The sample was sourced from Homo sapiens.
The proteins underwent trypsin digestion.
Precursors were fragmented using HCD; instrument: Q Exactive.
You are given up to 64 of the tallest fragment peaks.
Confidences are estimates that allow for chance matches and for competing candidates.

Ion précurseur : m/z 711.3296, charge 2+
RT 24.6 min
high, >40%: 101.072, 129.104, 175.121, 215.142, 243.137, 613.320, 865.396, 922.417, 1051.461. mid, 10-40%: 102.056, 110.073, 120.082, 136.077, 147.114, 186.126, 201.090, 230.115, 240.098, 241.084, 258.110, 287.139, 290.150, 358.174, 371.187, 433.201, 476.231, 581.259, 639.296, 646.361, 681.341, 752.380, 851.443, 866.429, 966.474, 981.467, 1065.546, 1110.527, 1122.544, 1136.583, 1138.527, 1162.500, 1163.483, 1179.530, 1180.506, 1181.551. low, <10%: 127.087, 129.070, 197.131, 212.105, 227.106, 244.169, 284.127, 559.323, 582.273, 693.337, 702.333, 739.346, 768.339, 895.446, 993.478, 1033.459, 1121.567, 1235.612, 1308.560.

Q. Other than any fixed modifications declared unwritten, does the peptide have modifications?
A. No, none to report.

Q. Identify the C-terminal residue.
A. Arginine, i.e. R.

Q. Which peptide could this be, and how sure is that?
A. IEQEGPEYWDR (prob. 99%)

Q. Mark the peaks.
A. 101.072 immonium Q, 102.056 immonium E, 136.077 immonium Y, 175.121 y1, 215.142 a2, 227.106 internal PE, 230.115 internal EQ-CO, 240.098 internal EQ-H2O, 243.137 b2, 258.110 internal EQ, 284.127 internal EGP, 290.150 y2, 433.201 y6^2, 476.231 y3, 581.259 y9-H2O^2, 639.296 y4, 768.339 y5, 865.396 y6, 922.417 y7, 1033.459 y8-H2O, 1051.461 y8, 1162.500 y9-NH3, 1179.530 y9, 1308.560 y10

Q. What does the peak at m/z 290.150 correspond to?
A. The ion y2 accounts for m/z 290.150: the last 2 residues (DR), charge 1+.

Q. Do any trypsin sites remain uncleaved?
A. The peptide contains none.

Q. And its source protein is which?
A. HLA class I histocompatibility antigen, B alpha chain (HLA-B, P01889), residues 76 to 86.

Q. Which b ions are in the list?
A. b2.